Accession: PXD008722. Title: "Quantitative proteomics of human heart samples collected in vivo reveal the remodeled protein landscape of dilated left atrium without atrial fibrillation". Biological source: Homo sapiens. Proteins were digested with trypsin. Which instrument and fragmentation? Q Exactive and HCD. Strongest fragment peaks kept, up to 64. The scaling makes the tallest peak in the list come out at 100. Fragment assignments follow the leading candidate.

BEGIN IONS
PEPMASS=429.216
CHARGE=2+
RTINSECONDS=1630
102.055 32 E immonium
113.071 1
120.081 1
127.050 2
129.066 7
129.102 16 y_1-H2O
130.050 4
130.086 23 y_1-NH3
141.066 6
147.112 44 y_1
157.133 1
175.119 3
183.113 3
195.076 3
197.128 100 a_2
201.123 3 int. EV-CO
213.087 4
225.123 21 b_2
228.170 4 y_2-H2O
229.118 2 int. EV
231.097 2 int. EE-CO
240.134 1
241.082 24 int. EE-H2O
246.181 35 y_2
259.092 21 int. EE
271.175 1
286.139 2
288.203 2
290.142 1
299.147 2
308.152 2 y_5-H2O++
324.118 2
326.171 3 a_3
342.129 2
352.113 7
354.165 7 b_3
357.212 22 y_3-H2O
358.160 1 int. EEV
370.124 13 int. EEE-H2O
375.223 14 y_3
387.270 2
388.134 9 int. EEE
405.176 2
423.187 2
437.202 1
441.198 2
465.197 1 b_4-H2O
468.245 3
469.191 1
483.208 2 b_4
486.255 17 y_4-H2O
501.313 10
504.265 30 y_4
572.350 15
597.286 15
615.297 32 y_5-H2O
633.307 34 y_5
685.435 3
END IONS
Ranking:
1. [Gln->pyro-Glu]-QLEEEVK, probability 99%
Mods: cyclisation to pyroglutamate on the N-terminus; Chemical formula: C37H60N8O15; Theoretical neutral mass: 856.4178 Da; Share of listed intensity explained: 82%; Bond coverage: 5 of 6; Neutral mass: 856.417 Da